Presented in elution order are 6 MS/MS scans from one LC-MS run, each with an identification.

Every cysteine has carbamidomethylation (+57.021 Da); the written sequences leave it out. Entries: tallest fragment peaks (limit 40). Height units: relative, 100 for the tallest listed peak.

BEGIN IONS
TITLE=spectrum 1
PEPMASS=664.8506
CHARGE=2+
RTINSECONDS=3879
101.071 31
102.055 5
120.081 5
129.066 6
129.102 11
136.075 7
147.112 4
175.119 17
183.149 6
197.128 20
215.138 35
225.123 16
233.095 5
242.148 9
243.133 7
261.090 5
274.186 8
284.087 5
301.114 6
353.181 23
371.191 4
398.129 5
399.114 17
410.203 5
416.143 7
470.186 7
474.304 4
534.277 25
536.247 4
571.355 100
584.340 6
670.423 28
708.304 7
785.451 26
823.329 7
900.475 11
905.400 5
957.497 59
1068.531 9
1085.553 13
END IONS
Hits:
#1 ELQGDDVPSIVR isolated at M+1, probability 0.99
Modified residues: none
Explained intensity: 80%
Marked peaks: 175.119 y1, 274.186 y2, 474.304 y4, 571.355 y5, 670.423 y6, 785.451 y7, 900.475 y8, 957.497 y9, 1085.553 y10, 243.133 b2, 371.191 b3, 1068.531 y10-NH3, 534.277 y10-H2O++, 225.123 b2-H2O, 353.181 b3-H2O, 410.203 b4-H2O, 102.055 a1, 215.138 a2, 197.128 int VP, 242.148 int LQ, 301.114 int QGD, 416.143 int QGDD, 101.071 imm Q

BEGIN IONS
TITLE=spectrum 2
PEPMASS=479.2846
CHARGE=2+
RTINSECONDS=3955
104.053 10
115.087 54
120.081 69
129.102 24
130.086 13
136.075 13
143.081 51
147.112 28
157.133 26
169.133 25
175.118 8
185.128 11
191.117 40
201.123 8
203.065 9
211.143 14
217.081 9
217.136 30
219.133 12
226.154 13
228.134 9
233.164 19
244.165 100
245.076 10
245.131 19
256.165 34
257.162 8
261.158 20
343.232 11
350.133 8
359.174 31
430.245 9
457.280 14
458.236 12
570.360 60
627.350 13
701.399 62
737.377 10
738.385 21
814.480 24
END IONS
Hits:
#1 AALMLNVPK isolated at M+1, probability 0.99
Modified residues: none
Explained intensity: 65%
Marked peaks: 147.112 y1, 244.165 y2, 343.232 y3, 457.280 y4, 570.360 y5, 701.399 y6, 814.480 y7, 143.081 b2, 256.165 b3, 129.102 y1-H2O, 130.086 y1-NH3, 226.154 y2-H2O, 115.087 a2, 157.133 int AL-CO, 185.128 int AL, 217.136 int LM-CO, 228.134 int LN, 245.131 int LM, 359.174 int MLN, 104.053 imm M

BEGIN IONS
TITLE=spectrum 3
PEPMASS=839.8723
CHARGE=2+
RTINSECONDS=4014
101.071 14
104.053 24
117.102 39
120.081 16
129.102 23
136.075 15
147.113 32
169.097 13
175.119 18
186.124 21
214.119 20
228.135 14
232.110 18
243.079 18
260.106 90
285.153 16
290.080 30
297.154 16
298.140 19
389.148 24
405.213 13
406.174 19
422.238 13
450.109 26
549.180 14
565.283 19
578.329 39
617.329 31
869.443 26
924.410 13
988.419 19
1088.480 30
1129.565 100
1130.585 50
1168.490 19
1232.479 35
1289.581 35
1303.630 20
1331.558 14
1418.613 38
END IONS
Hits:
#1 VCECPYYQGVQFK isolated at M+1, probability 0.99
Modified residues: only the fixed ones
Explained intensity: 58%
Marked peaks: 147.113 y1, 422.238 y3, 578.329 y5, 869.443 y7, 1129.565 y9, 565.283 y9++, 1289.581 y10, 1418.613 y11, 260.106 b2, 389.148 b3, 549.180 b4, 129.102 y1-H2O, 405.213 y3-NH3, 232.110 a2, 228.135 int VQ, 285.153 int QGV, 290.080 int CE, 450.109 int CEC, 101.071 imm Q, 120.081 imm F, 136.075 imm Y

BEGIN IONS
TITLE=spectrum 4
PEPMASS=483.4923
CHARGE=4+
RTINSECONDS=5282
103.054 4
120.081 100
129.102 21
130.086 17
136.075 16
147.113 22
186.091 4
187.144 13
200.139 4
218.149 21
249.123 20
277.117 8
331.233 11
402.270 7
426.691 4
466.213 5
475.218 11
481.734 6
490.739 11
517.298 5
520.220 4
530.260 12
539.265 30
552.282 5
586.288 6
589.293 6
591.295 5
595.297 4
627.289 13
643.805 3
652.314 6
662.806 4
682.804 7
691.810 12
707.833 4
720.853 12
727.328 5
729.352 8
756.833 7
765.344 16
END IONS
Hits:
#1 FETLSYLPPLSQDALAK with a calcium ion in place of two protons (+37.947 Da); the site is not settled, probability 0.90
Marked peaks: 147.113 y1, 218.149 y2, 331.233 y3, 402.270 y4, 490.739 y9++, 539.265 y10++, 720.853 y13++, 277.117 b2, 129.102 y1-H2O, 130.086 y1-NH3, 200.139 y2-H2O, 481.734 y9-H2O++, 530.260 y10-H2O++, 249.123 a2, 120.081 imm F, 136.075 imm Y

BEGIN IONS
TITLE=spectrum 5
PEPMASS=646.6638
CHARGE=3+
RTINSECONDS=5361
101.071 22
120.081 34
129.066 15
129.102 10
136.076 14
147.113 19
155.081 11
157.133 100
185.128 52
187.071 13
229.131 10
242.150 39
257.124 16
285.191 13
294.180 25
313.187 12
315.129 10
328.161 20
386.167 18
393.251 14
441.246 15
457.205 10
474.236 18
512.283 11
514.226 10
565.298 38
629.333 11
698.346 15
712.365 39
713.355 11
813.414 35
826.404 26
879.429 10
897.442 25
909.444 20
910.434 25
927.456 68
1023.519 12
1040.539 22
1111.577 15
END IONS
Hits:
#1 ALGAGAAGEQALNTFGDVFK isolated at M+1, probability 0.99
Modified residues: none
Explained intensity: 88%
Source protein: Chalcone-flavonone isomerase family protein (AXG93_815s1250, A0A176W1H7)
Location: 209-228
Marked peaks: 147.113 y1, 294.180 y2, 393.251 y3, 565.298 y5, 712.365 y6, 813.414 y7, 927.456 y8, 1040.539 y9, 1111.577 y10, 713.355 y13++, 185.128 b2, 242.150 b3, 313.187 b4, 441.246 b6, 512.283 b7, 698.346 b9, 826.404 b10, 897.442 b11, 129.102 y1-H2O, 909.444 y8-H2O, 910.434 y8-NH3, 1023.519 y9-NH3, 879.429 b11-H2O, 157.133 a2, 285.191 a4, 129.066 int GA, 187.071 int GE, 257.124 int GAGA, 315.129 int GEQ, 386.167 int AGEQ, 101.071 imm Q, 120.081 imm F

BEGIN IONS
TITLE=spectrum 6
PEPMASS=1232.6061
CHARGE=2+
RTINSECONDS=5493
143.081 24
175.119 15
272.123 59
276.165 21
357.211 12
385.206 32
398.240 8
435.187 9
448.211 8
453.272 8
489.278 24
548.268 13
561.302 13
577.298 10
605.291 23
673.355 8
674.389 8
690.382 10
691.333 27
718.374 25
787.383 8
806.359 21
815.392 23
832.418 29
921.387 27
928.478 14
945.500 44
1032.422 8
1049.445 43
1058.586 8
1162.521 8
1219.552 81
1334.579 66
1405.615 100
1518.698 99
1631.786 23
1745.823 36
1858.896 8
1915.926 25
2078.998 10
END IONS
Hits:
#1 AAEIYGLNILADGIQDDSDNVTR isolated at M+1, probability 0.99
Modified residues: none
Explained intensity: 94%
Marked peaks: 175.119 y1, 276.165 y2, 489.278 y4, 691.333 y6, 806.359 y7, 921.387 y8, 1049.445 y9, 1162.521 y10, 1219.552 y11, 1334.579 y12, 1405.615 y13, 1518.698 y14, 1631.786 y15, 1745.823 y16, 1858.896 y17, 1915.926 y18, 2078.998 y19, 143.081 b2, 272.123 b3, 385.206 b4, 548.268 b5, 605.291 b6, 718.374 b7, 832.418 b8, 945.500 b9, 1058.586 b10, 1032.422 y9-NH3, 815.392 b8-NH3, 928.478 b9-NH3, 357.211 a4, 577.298 a6, 690.382 a7, 398.240 int GLNI

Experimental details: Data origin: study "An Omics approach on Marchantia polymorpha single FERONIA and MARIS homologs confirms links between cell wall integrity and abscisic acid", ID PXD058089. Source organism: Marchantia polymorpha. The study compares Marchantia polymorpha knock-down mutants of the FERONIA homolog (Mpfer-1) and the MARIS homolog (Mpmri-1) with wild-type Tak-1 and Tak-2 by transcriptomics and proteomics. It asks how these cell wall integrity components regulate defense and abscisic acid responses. The sample: run type: fraction series; material: thallus with rhizoids; pooled conditions: Tak-1, Tak-2, Mpfer-1, Mpmri-1; extract: strong cation exchange fractionation; fraction: SCX fraction 5. Proteolysis was carried out with trypsin. Instrument = Q Exactive Plus; fragmentation = HCD.